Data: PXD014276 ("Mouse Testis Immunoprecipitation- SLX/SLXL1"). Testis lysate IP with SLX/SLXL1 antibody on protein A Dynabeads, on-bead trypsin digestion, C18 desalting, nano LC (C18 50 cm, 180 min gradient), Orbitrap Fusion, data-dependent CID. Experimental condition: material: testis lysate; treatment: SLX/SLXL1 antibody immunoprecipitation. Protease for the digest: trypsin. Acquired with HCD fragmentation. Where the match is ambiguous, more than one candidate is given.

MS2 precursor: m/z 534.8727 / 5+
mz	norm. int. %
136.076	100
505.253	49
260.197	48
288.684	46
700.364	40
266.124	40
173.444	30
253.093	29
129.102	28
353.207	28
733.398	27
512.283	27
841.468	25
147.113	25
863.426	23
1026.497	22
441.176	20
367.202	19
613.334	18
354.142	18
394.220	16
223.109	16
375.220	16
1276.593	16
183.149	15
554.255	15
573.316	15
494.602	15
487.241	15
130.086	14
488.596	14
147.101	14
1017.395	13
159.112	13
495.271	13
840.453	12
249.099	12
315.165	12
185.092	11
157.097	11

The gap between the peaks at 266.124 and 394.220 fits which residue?
The step is 128.096; lysine (K) has residue mass 128.095 and matches it.

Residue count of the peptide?
22 residues.

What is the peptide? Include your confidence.
* HQKPLEPSVQLHSYYYSTHDLK - almost certain, 99%

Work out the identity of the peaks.
- y1-H2O, 129.102
- y1-NH3, 130.086
- immonium Y, 136.076
- y1, 147.113
- int(PS-CO), 157.097
- int(PS), 185.092
- b2-NH3, 249.099
- int(HD), 253.093
- y2, 260.197
- b2, 266.124
- int(SVQ), 315.165
- int(THD), 354.142
- b6(2+), 367.202
- y3, 375.220
- b3, 394.220
- int(STHD), 441.176
- b13(3+), 494.602
- y4, 512.283
- y5, 613.334
- y6, 700.364
- b6, 733.398
- y7, 863.426
- y8, 1026.497
- y10, 1276.593

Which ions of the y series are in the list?
y1, y2, y3, y4, y5, y6, y7, y8 and y10.

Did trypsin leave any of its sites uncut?
Count: 0.

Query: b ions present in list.
b2, b3, b6 and b13.